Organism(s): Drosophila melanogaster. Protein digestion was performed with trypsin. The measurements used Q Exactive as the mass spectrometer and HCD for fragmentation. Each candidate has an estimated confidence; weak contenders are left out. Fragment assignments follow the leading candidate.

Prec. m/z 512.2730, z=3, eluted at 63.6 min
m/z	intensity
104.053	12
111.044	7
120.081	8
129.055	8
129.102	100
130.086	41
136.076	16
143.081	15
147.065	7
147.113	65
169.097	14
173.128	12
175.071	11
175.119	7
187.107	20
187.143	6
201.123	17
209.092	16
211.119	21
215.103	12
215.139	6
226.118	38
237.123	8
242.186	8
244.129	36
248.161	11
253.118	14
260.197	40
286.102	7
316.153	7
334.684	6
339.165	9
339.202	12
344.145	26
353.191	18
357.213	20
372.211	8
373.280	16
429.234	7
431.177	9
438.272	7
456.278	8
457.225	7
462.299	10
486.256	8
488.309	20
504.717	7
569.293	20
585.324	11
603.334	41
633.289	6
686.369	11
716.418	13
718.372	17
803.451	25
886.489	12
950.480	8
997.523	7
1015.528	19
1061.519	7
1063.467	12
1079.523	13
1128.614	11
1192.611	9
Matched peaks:
  147.113 y1+
  260.197 y2+
  373.280 y3+
  187.143 y3++
  488.309 y4+
  603.334 y5+
  716.418 y6+
  803.451 y7+
  950.480 y8+
  1079.523 y9+
  1192.611 y10+
  718.372 y12++
  215.103 b2+
  456.278 b4+
  585.324 b5+
  129.102 y1-H2O+
  130.086 y1-NH3+
  242.186 y2-H2O+
  886.489 y8-CH4SO+
  1015.528 y9-CH4SO+
  1061.519 y9-H2O+
  1128.614 y10-CH4SO+
  686.369 y12-CH4SO++
  438.272 b4-H2O+
  187.107 a2+
  344.145 int(LDD)
  357.213 int(DKI)
  431.177 int(SLDD)
  486.256 int(DKIE)
  104.053 Imm-M
Proposed peptide: VDKIEM[Oxidation]SLDDIIK
Confidence in the match: secure
Modified residues: oxidation on M6 | Theoretical neutral mass: 1533.7960 Da | Precursor error: +0.8 ppm | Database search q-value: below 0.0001 | Source protein: LD24793p (Ref1, Q9V3E7) | Residues: 2-14 | Neutral mass: 1533.797 Da | Order not shown by the fragments: none